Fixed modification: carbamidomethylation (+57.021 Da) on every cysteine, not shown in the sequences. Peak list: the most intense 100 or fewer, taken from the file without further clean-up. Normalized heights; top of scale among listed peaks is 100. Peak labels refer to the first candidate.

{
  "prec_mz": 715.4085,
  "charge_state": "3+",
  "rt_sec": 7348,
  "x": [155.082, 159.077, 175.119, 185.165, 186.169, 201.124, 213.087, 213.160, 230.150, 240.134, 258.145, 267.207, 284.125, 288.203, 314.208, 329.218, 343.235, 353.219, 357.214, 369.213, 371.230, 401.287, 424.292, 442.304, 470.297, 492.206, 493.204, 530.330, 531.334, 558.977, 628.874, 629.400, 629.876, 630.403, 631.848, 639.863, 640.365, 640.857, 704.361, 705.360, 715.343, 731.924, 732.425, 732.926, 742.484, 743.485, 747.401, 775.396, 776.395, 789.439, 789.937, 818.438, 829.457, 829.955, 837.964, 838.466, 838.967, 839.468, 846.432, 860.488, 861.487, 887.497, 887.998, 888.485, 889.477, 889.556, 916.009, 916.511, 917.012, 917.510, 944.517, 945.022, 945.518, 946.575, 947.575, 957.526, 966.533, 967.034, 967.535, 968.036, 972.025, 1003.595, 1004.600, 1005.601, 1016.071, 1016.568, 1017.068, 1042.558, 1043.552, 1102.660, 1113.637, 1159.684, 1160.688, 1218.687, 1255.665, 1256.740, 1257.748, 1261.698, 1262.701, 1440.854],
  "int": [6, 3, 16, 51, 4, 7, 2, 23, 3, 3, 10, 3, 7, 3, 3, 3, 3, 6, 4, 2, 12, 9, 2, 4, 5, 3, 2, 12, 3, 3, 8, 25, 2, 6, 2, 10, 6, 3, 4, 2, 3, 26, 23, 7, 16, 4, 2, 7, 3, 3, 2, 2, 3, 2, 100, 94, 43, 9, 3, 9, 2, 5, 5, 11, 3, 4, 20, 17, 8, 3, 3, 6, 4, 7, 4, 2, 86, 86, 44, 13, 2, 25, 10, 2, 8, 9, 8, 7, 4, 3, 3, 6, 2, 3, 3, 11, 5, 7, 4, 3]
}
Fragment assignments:
mz,ion
175.119,y1
288.203,y2
401.287,y3
530.330,y4
629.400,y5
742.484,y6
889.556,y7
946.575,y8
1003.595,y9
1102.660,y10
1159.684,y11
1256.740,y12
628.874,y12²⁺
1440.854,y14
789.439,y15²⁺
837.964,y16²⁺
887.497,y17²⁺
916.009,y18²⁺
966.533,y19²⁺
1016.071,y20²⁺
213.160,b2
314.208,b3
371.230,b4
470.297,b5
704.361,b7
775.396,b8
888.485,b9
1042.558,b11
1255.665,b14
829.457,y16-NH3²⁺
957.526,y19-H2O²⁺
353.219,b4-H2O
185.165,a2
343.235,a4
442.304,a5
747.401,a8
860.488,a9
155.082,PG internal
159.077,TG internal
201.124,VT internal
240.134,VTG-H2O internal
258.145,VTG internal
357.214,VTGV internal
186.169,a2 isotope
531.334,y4 isotope
630.403,y5 isotope
705.360,b7 isotope
743.485,y6 isotope
776.395,b8 isotope
789.937,y15²⁺ isotope
829.955,y16-NH3²⁺ isotope
838.466,y16²⁺ isotope
838.967,y16²⁺ 2nd isotope
839.468,y16²⁺ 3rd isotope
861.487,a9 isotope
887.998,y17²⁺ isotope
916.511,y18²⁺ isotope
917.012,y18²⁺ 2nd isotope
917.510,y18²⁺ 3rd isotope
947.575,y8 isotope
967.034,y19²⁺ isotope
967.535,y19²⁺ 2nd isotope
968.036,y19²⁺ 3rd isotope
1004.600,y9 isotope
1005.601,y9 2nd isotope
1016.568,y20²⁺ isotope
1017.068,y20²⁺ 2nd isotope
1160.688,y11 isotope
1257.748,y12 isotope
Peptide candidates:
- IVTGVPDAIPGVGGFIVELLR + a sodium ion in place of a proton (+21.982 Da) (site open) - 90%
Observed mass: 2143.204 Da

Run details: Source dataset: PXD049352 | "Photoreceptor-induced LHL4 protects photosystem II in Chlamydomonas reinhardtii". Sample source (organism): Chlamydomonas reinhardtii. The study examines how the LHC-like protein LHL4, induced by UV-B and blue light photoreceptor signalling in Chlamydomonas reinhardtii, protects photosystem II under light stress. Crosslinking mass spectrometry was applied to LHL4-containing blue native gel bands from thylakoids to map its interaction with monomeric photosystem II core complexes. Protein cleavage by trypsin. These spectra were measured on Orbitrap Exploris 480.